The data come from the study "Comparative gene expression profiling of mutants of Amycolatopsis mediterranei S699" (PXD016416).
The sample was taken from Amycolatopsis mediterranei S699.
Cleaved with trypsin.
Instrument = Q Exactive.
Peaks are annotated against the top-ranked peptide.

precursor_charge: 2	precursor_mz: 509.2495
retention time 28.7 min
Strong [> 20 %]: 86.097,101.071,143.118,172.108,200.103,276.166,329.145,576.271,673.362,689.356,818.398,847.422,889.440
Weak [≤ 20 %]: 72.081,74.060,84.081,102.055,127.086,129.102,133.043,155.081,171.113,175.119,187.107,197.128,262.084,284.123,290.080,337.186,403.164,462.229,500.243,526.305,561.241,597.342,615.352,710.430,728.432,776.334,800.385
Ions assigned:
175.12	y1 +R
276.17	y2 +T
462.23	y4 +AD
576.27	y5 +N
689.36	y6 +L
818.40	y7 +E
889.44	y8 +A
200.10	b2 +[Carbamidomethyl]-AA
329.15	b3 +E
800.39	y7-H2O
101.07	a1
172.11	a2
500.24	p-H2O^2
74.06	immonium T
86.10	immonium L/I
102.06	immonium E
Peptide: [Carbamidomethyl]-AAELNADTR [80%]
Precursor neutral mass: 1016.484 Da